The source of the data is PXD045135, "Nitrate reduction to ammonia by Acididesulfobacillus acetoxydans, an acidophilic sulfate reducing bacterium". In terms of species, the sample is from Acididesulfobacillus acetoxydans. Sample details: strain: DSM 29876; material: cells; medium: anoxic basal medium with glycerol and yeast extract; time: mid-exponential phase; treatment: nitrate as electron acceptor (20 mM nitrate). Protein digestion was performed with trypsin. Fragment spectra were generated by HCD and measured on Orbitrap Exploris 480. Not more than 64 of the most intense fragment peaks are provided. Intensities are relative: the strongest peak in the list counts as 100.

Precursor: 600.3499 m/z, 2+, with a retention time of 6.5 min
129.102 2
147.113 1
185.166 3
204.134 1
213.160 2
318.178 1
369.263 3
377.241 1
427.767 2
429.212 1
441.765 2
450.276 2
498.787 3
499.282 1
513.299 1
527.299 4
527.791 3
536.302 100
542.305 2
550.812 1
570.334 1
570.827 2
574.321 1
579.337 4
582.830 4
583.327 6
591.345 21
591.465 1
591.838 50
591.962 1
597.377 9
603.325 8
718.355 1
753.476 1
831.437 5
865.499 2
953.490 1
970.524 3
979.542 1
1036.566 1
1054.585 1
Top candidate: VLRIDRENGK [near certain, 99%]
Calculated mass: 1198.6782 Da; Matched intensity: 50%; Cleavages seen: 9 of 9; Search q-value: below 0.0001; From protein: 4-hydroxy-3-methylbut-2-enyl diphosphate reductase (ispH, A0A8S0WGN4); Species: Acididesulfobacillus acetoxydans
Annotated peaks: y1+ (147.113) | y2+ (204.134) | y3+ (318.178) | y5+ (603.325) | y6+ (718.355) | y7+ (831.437) | y9++ (550.812) | b2+ (213.160) | b3+ (369.263) | b5+ (597.377) | b6+ (753.476) | b6++ (377.241) | b7++ (441.765) | b8++ (498.787) | b9++ (527.299) | y1-H2O+ (129.102) | y4-H2O+ (429.212) | y8-NH3+ (970.524) | y9-NH3++ (542.305) | b7-NH3+ (865.499) | b8-NH3+ (979.542) | b9-NH3+ (1036.566) | a2+ (185.166) | prec-H2O++ (591.345) | prec-NH3++ (591.838)